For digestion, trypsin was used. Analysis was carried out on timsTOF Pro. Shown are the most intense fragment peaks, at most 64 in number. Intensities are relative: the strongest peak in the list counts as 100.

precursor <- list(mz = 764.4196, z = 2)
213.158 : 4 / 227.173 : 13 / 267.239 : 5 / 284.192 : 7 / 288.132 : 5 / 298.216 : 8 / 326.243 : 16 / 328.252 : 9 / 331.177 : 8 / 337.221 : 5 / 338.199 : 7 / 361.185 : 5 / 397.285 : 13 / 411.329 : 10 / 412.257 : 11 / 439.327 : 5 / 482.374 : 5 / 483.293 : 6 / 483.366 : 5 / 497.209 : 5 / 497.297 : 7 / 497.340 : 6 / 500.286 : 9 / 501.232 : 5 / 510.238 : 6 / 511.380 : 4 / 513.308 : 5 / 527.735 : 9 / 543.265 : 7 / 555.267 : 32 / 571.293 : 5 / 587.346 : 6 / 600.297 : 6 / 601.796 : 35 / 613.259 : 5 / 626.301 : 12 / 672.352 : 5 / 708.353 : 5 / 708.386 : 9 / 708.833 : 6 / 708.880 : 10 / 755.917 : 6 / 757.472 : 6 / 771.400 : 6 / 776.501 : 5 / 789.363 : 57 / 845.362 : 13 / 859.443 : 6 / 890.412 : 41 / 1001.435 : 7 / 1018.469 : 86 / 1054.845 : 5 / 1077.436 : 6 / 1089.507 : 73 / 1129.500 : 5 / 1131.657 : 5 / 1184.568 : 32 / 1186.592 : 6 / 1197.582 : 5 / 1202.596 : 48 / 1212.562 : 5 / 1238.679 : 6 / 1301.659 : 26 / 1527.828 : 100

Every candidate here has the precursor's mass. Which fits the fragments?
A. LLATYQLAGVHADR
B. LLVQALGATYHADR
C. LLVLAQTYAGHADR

The answer is C, LLVLAQTYAGHADR.

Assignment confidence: secure
Peak labels: internal-LV 213.158, b2 227.173, b3 326.243, y3 361.185, internal-VLAQ 412.257, b4 439.327, y5 555.267, y11(2+) 601.796, y6 626.301, y7 789.363, y8 890.412, y9-NH3 1001.435, y9 1018.469, y10 1089.507, y11-H2O 1184.568, y11 1202.596, b12 1238.679, y12 1301.659, precursor 1527.828